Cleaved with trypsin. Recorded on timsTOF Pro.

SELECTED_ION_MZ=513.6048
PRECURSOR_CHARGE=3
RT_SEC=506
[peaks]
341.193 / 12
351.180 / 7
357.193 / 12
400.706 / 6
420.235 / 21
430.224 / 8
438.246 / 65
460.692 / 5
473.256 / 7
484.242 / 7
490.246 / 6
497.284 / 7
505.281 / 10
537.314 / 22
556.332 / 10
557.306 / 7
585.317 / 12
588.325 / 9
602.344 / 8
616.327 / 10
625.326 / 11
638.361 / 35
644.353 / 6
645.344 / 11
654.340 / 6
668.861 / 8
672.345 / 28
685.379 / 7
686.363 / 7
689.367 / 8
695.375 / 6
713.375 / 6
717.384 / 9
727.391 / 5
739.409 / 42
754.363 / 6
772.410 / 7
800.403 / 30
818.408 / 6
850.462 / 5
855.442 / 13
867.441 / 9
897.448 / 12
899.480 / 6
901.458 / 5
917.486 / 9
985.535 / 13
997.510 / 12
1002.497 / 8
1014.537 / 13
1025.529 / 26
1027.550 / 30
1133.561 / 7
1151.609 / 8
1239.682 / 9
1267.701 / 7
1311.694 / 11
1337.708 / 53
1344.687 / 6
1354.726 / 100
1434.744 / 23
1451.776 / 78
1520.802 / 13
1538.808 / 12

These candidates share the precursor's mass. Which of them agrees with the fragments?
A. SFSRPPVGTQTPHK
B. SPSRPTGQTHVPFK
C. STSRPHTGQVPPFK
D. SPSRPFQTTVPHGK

Answer: D, SPSRPFQTTVPHGK. Matched b and y ions: 2 for A, 4 for B, 1 for C and 14 for D.

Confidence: 99%
Peak labels:
341.193 y3
438.246 y4
537.314 y5
638.361 y6
739.409 y7
1014.537 y9
1267.701 y11
1354.726 y12
1451.776 y13
672.345 b6
800.403 b7
400.706 b7++
901.458 b8
1002.497 b9
420.235 y4-H2O
997.510 y9-NH3
668.861 y12-H2O++
1434.744 y13-NH3
717.384 y13-H2O++
654.340 b6-H2O
644.353 a6
772.410 a7
1538.808 precursor
585.317 int. PSRPF
713.375 int. PSRPFQ